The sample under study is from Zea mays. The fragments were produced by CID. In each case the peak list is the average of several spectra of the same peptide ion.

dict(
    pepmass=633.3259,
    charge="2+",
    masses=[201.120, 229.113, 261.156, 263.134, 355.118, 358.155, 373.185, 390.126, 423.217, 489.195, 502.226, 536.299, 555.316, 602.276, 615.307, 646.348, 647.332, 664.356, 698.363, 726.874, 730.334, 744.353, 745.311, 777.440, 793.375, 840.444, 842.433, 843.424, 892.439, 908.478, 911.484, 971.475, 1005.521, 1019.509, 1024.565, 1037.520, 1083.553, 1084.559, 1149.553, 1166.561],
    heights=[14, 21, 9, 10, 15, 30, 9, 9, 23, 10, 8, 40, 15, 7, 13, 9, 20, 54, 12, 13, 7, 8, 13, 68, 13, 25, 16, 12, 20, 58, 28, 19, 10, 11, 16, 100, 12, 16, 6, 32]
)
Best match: VEEMLQLFEK
Posterior probability: 99%
Chemical formula: C57H92N12O18S | Calculated monoisotopic mass: 1264.6373 Da
Matched peaks: 423.22 y3; 536.30 y4; 664.36 y5; 777.44 y6; 908.48 y7; 1037.52 y8; 1166.56 y9; 229.11 b2; 358.16 b3; 489.20 b4; 602.28 b5; 730.33 b6; 843.42 b7; 646.35 y5-H2O; 647.33 y5-NH3; 1019.51 y8-H2O; 201.12 a2; 261.16 int LF; 373.19 int MLQ; 390.13 int EEM; 502.23 int EMLQ